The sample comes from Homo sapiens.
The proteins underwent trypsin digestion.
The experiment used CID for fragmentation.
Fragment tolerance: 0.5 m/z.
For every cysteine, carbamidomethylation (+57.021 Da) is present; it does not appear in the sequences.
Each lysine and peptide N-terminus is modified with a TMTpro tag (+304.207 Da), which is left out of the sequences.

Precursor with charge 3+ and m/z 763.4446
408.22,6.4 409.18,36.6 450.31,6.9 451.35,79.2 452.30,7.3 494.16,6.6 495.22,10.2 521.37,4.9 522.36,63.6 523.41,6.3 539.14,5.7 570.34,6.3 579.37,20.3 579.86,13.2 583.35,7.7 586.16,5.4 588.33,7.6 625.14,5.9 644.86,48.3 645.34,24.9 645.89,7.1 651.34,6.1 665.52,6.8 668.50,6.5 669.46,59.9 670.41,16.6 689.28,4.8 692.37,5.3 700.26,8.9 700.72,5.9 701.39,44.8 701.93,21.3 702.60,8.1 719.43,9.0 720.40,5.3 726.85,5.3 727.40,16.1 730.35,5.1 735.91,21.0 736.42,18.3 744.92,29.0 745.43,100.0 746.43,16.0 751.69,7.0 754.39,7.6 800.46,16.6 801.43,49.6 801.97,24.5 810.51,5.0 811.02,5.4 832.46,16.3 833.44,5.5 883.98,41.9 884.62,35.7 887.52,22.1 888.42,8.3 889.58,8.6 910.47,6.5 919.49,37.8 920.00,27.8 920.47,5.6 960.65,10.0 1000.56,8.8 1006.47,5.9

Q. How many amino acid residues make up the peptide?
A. A total of 17 residues.

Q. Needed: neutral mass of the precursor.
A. First m/z − 1.00728, then × 3: 2287.312 Da.

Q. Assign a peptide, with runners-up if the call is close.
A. SVLDIGAGTGILSMFAK - 0.99

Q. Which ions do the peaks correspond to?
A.
451.35 y1
452.30 y1 13C
522.36 y2
523.41 y2 13C
579.37 b10-18^2
588.33 b10^2
644.86 b11^2
669.46 y3
670.41 y3 13C
701.39 b12^2 or b4-18
719.43 b4
720.40 b4 13C
735.91 b13-18^2
745.43 b13^2
800.46 y4
801.43 b14-18^2
810.51 b14^2
832.46 b5
833.44 b5 13C
883.98 b15^2
887.52 y5
888.42 y5 13C
889.58 b6
919.49 b16^2
960.65 b7
1000.56 y6

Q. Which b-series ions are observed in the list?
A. b4, b5, b6, b7, b10, b11, b13, b14, b15 and b16.

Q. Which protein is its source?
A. Protein arginine N-methyltransferase 9 (PRMT9, Q6P2P2), residues 180 to 196.

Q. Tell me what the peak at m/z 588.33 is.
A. The ion b10^2 gives the peak at m/z 588.33; it corresponds to the first 10 residues (SVLDIGAGTG), charge 2+.